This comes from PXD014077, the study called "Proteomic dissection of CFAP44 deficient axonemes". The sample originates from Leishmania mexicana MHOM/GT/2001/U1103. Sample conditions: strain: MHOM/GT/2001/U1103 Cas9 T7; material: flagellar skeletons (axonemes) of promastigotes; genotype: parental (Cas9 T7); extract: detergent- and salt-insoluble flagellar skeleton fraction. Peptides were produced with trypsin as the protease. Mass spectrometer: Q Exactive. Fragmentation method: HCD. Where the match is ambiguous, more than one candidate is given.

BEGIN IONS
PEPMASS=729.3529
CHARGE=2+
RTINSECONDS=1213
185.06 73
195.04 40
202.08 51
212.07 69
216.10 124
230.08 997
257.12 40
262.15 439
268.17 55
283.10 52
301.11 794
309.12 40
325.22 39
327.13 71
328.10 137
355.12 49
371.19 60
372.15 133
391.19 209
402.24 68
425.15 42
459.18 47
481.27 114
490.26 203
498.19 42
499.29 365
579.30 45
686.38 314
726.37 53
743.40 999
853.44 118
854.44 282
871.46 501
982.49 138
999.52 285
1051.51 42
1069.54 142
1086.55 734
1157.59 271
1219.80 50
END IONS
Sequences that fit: {"DNAASQQGPVVESR": "99%"}
Modified residues: none
Calculated mass: 1456.6906 Da
Cleavages seen: 10 of 13
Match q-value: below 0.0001
Observed mass: 1456.691 Da
Order not shown by the fragments: D1-N2, P9-V10, S13-R14
Matched peaks: 262.15 [y2], 391.19 [y3], 490.26 [y4], 686.38 [y6], 743.40 [y7], 871.46 [y8], 999.52 [y9], 1086.55 [y10], 1157.59 [y11], 579.30 [y11++], 230.08 [b2], 301.11 [b3], 372.15 [b4], 459.18 [b5], 726.37 [y7-NH3], 853.44 [y8-H2O], 854.44 [y8-NH3], 982.49 [y9-NH3], 212.07 [b2-H2O], 283.10 [b3-H2O], 355.12 [b4-NH3], 202.08 [a2], 216.10 [int. SQ], 257.12 [int. QQ]